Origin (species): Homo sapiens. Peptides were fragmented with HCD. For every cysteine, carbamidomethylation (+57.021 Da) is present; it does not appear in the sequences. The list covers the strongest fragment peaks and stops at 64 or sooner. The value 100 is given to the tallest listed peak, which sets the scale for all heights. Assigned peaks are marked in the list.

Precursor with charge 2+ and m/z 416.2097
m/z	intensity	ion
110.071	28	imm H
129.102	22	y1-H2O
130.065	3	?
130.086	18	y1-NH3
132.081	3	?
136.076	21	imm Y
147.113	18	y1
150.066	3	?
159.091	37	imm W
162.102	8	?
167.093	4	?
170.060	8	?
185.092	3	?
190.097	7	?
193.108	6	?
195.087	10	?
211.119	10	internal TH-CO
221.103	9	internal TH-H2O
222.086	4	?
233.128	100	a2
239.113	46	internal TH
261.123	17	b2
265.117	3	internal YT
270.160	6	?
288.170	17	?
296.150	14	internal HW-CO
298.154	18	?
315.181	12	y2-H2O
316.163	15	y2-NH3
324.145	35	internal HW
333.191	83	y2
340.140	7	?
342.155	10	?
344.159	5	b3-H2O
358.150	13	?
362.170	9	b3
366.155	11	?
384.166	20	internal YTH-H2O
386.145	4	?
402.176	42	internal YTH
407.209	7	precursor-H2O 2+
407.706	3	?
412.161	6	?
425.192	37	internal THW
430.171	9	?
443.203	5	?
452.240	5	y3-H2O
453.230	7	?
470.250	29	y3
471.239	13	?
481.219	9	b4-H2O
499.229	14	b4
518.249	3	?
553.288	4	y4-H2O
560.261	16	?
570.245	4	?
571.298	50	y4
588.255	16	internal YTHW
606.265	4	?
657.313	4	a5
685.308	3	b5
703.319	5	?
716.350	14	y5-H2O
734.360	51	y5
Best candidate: PYTHWK, 0.99
Modifications: none
Molecular formula: C41H54N10O9
Mass error: -3.2 ppm
Cleavages seen: 5 of 5
Neutral mass: 830.405 Da